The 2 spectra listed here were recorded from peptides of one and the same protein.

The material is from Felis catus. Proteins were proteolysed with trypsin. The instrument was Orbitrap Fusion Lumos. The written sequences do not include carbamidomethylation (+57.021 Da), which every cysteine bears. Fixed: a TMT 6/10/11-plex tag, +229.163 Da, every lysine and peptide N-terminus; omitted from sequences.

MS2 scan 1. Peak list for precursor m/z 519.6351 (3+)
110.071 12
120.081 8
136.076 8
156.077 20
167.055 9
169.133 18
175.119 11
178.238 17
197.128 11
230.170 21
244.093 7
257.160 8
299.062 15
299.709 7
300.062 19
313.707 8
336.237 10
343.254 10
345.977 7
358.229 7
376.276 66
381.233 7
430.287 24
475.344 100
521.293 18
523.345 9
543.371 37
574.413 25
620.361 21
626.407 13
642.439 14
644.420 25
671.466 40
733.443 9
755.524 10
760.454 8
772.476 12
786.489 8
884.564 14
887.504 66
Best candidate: QYVIPGM[Oxidation]FK
How sure: 99%
Competing matches: none
Interpreted peaks:
imm(F) 120.081
imm(Y) 136.076
cleaved tag 230.170
b1 358.229
y1 376.276
b2 521.293
y2 523.345
b3 620.361
b4 733.443
y5-CH4SO 760.454

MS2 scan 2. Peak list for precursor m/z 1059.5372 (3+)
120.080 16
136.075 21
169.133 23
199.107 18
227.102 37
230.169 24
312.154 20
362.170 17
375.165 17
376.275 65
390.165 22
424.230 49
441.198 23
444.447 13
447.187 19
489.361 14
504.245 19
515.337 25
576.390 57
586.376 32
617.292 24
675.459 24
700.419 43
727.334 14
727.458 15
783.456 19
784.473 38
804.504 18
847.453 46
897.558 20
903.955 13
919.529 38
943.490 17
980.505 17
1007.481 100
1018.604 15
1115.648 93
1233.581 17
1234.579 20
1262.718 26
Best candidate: ATIANM[Oxidation]CPEYGATAAFFPVDEVSIK
How sure: 99%
Competing matches: none
Interpreted peaks:
imm(F) 120.080
imm(Y) 136.075
internal PE-CO 199.107
internal PE 227.102
cleaved tag 230.169
internal PVD 312.154
y1 376.275
internal PEY 390.165
internal PVDE 441.198
internal PEYG 447.187
y2 489.361
b3 515.337
y3 576.390
b4 586.376
y4 675.459
b5 700.419
b6-CH4SO 783.456
y5 804.504
b6 847.453
y6 919.529
b7-CH4SO 943.490
b7 1007.481
y7 1018.604
y8 1115.648
b9 1233.581
b9 M+1 1234.579
y9 1262.718

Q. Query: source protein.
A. Iron-responsive element-binding protein 1 (ACO1, A0ABI7X6T6).

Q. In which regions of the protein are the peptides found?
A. ATIANMCPEYGATAAFFPVDEVSIK (294-318), QYVIPGMFK (635-643).

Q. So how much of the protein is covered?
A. 4% of the sequence (34 out of 922 residues).